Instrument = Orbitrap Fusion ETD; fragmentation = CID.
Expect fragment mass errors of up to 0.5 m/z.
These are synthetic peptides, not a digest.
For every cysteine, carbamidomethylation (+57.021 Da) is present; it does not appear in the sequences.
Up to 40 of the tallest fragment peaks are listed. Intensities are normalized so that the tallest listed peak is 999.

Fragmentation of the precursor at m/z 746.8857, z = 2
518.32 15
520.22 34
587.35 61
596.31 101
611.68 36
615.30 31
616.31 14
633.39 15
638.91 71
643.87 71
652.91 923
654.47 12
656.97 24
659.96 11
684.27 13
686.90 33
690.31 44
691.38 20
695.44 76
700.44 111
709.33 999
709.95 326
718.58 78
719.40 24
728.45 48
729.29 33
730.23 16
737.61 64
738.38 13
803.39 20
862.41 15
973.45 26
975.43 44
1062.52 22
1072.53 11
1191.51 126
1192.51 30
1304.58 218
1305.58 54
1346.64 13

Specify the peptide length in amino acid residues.
15 residues long.

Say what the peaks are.
518.32 -> y5, 520.22 -> b5, 596.31 -> b12++, 652.91 -> b13++, 690.31 -> b7, 691.38 -> b7 13C, 700.44 -> b14-H2O++, 709.33 -> b14++, 728.45 -> y7-H2O, 862.41 -> b9, 973.45 -> y10, 975.43 -> b10, 1062.52 -> b11, 1191.51 -> b12, 1192.51 -> b12 13C, 1304.58 -> b13, 1305.58 -> b13 13C

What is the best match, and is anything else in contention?
#1 HGPEVGLGDLSEIIG | near certain, 98%

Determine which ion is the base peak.
The ion at m/z 709.33 is b14++, corresponding to the first 14 residues (HGPEVGLGDLSEII), charge 2+.

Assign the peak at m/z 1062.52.
The annotation at m/z 1062.52 is b11, which stands for the first 11 residues (HGPEVGLGDLS), charge 1+.